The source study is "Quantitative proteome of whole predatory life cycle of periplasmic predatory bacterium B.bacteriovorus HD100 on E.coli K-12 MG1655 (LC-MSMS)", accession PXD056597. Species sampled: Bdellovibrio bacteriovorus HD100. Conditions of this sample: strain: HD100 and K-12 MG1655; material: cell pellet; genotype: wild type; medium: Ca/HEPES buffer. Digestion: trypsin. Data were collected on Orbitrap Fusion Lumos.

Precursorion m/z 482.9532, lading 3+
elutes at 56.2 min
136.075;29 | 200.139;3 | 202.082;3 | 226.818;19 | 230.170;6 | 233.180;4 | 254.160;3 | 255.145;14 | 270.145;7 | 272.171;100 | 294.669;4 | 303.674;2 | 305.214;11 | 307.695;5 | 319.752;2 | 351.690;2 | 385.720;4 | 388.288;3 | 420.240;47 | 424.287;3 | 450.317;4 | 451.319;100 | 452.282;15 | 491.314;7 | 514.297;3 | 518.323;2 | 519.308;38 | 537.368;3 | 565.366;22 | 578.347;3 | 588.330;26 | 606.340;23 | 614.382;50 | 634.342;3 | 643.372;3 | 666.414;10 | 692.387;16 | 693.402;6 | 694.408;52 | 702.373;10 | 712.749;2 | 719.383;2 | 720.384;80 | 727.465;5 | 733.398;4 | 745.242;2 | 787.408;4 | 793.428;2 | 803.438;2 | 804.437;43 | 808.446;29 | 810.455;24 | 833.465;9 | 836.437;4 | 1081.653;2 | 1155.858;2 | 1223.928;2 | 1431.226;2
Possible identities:
1) (tmtpro)-DVSNLYK(tmtpro), probability 0.99
Calculated mass: 1445.8375 Da | Mass error: +0.2 ppm | Explained intensity: 52% | Backbone bonds with an ion: 6 of 6 | Source protein: Uncharacterized protein (Bd2726, Q6MJP4) | Position in protein: 867-873 | Organism: Bdellovibrio bacteriovorus | Order taken from the database: none
Labelled peaks:
mz,ion
136.075,imm Y
202.082,int(SN)
305.214,tag ion
307.695,y2²⁺
420.240,b1
451.319,y1
491.314,a2
519.308,b2
578.347,a3
588.330,b3-H2O
606.340,b3
614.382,y2
692.387,a4
702.373,b4-H2O
720.384,b4
727.465,y3
833.465,b5